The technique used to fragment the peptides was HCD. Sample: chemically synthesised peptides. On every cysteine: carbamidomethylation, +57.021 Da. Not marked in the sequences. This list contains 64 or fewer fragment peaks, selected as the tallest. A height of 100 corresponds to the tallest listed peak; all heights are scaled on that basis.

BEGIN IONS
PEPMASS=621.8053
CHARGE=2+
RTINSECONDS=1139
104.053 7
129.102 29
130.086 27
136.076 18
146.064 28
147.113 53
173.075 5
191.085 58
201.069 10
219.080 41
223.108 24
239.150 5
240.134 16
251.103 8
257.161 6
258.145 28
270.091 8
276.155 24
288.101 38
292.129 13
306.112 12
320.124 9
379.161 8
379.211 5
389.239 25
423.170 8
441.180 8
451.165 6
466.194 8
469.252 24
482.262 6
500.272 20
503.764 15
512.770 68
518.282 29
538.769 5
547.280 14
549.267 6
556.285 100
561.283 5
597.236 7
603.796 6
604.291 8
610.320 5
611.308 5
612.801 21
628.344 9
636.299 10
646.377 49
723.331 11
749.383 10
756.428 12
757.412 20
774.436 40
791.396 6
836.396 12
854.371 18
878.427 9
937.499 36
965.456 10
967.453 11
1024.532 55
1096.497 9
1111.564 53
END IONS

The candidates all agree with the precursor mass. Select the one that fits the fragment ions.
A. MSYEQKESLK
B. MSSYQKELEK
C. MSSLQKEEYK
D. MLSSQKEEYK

Option B: MSSYQKELEK.

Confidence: confident, 99%
Fragment annotation: 104.05 is imm. M, 129.10 is y1-H2O, 130.09 is y1-NH3, 136.08 is imm. Y, 147.11 is y1, 191.09 is a2, 201.07 is b2-H2O, 219.08 is b2, 223.11 is int SY-CO, 251.10 is int SY, 257.16 is int QK, 258.15 is y2-H2O, 276.16 is y2, 288.10 is b3-H2O, 292.13 is int YQ, 306.11 is b3, 379.16 is int SYQ, 379.21 is y6-NH3++, 389.24 is y3, 451.17 is b4-H2O, 466.19 is int SSYQ, 469.25 is y7++, 500.27 is y4-H2O, 503.76 is y8-H2O++, 512.77 is y8++, 518.28 is y4, 547.28 is y9-H2O++, 549.27 is int YQKE, 556.29 is y9++, 597.24 is b5, 612.80 is precursor-H2O++, 646.38 is y5, 756.43 is y6-H2O, 757.41 is y6-NH3, 774.44 is y6, 854.37 is b7, 937.50 is y7, 967.45 is b8, 1024.53 is y8, 1096.50 is b9, 1111.56 is y9